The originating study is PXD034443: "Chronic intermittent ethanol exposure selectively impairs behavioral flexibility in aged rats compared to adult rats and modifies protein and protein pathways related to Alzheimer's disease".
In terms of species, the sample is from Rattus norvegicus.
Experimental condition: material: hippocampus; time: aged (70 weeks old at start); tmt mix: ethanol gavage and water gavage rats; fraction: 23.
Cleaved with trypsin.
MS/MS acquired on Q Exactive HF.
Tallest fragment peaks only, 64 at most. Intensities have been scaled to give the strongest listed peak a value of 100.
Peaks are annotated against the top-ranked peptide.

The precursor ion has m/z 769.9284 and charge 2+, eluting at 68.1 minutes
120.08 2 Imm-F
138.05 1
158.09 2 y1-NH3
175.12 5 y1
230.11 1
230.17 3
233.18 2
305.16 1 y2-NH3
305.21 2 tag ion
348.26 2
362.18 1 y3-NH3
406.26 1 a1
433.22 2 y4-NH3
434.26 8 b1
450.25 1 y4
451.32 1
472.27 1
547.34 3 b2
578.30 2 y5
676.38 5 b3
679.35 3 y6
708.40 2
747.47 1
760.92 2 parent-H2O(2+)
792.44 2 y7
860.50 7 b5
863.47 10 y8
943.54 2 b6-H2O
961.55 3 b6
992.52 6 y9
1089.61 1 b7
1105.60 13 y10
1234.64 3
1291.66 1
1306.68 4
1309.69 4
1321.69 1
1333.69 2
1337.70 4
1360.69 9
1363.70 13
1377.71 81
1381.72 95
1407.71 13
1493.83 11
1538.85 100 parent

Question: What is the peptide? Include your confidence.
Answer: (+304.21)-EIEAITQAGFR
Reliability: 99%
Next best: -

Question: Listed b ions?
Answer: b1, b2, b3, b5, b6 and b7.

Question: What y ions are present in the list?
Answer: y1, y4, y5, y6, y7, y8, y9 and y10.

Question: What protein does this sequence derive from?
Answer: Beta-hexosaminidase subunit alpha (Hexa, Q641X3), residues 402 to 412.

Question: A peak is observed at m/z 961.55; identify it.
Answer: m/z 961.55 is identified as b6, representing the first 6 residues (EIEAIT), charge 1+.